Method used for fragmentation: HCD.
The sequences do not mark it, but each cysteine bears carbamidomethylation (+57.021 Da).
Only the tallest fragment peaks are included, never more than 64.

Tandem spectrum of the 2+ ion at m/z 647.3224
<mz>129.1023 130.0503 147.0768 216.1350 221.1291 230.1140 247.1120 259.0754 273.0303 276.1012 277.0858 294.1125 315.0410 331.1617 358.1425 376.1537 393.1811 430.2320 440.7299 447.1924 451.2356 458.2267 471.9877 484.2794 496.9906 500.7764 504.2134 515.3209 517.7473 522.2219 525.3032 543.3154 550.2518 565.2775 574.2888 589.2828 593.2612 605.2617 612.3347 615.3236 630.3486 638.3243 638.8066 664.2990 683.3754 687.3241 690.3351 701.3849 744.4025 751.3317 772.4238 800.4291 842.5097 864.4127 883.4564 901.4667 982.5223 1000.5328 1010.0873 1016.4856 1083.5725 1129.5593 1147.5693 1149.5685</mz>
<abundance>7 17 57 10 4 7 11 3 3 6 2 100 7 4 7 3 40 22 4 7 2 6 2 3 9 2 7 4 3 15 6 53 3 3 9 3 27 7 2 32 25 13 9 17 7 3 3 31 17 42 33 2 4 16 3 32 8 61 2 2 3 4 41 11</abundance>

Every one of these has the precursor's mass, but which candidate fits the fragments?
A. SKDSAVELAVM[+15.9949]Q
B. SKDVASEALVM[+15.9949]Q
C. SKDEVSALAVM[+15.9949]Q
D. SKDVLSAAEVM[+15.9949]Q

Answer: D
b and y ions matched: 11 for A, 13 for B, 11 for C and 20 for D.

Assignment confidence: secure
Fragment assignments: 294.1125 -> y2, 1000.5328 -> b10, 147.0768 -> y1, 543.3154 -> b5, 751.3317 -> y7, 1147.5693 -> b11, 393.1811 -> y3, 772.4238 -> b8, 615.3236 -> precursor-CH4SO++, 901.4667 -> b9, 701.3849 -> b7, 593.2612 -> y5, 630.3486 -> b6, 430.2320 -> b4, 130.0503 -> y1-NH3, 664.2990 -> y6, 864.4127 -> y8, 522.2219 -> y4, 638.3243 -> precursor-H2O++, 247.1120 -> VM[+15.9949] internal, 216.1350 -> b2, 638.8066 -> precursor-NH3++, 574.2888 -> b11++, 982.5223 -> b10-H2O, 683.3754 -> b7-H2O, 504.2134 -> y4-H2O, 230.1140 -> y2-CH4SO, 447.1924 -> AEVM[+15.9949] internal, 276.1012 -> y2-H2O, 458.2267 -> y4-CH4SO, 525.3032 -> b5-H2O, 331.1617 -> b3, 515.3209 -> a5, 1129.5593 -> b11-H2O, 376.1537 -> y3-NH3, 565.2775 -> b11-H2O++, 883.4564 -> b9-H2O, 1083.5725 -> b11-CH4SO, 451.2356 -> b9++, 277.0858 -> y2-NH3, 612.3347 -> b6-H2O